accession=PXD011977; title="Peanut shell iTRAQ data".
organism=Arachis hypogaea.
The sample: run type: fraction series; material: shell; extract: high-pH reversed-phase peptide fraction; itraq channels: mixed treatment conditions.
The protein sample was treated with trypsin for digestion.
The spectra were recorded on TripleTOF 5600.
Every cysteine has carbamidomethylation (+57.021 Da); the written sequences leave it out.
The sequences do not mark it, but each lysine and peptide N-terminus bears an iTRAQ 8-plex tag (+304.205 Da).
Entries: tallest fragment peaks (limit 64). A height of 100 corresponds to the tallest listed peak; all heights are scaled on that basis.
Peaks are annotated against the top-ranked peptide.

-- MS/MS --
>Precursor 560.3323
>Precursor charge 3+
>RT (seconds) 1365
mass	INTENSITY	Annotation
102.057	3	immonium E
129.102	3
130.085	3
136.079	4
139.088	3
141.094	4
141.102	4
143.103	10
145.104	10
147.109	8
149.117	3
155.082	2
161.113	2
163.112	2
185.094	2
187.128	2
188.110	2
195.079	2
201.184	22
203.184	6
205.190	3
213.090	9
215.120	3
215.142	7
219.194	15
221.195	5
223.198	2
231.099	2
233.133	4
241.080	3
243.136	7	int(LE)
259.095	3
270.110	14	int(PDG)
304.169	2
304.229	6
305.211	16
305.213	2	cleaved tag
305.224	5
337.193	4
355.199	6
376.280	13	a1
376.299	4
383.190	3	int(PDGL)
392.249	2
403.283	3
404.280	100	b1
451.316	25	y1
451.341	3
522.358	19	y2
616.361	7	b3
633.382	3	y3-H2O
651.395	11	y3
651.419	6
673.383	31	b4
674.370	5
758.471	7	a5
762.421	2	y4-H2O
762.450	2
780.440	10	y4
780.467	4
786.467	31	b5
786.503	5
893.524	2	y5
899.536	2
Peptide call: VPDGLLEEAK (very strong)
Modified residues: only the fixed ones
Calculated monoisotopic mass: 1677.9763 Da
Error: -0.7 ppm
Matched intensity: 56%
Bond coverage: 8 of 9
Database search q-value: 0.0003
Species: Arachis hypogaea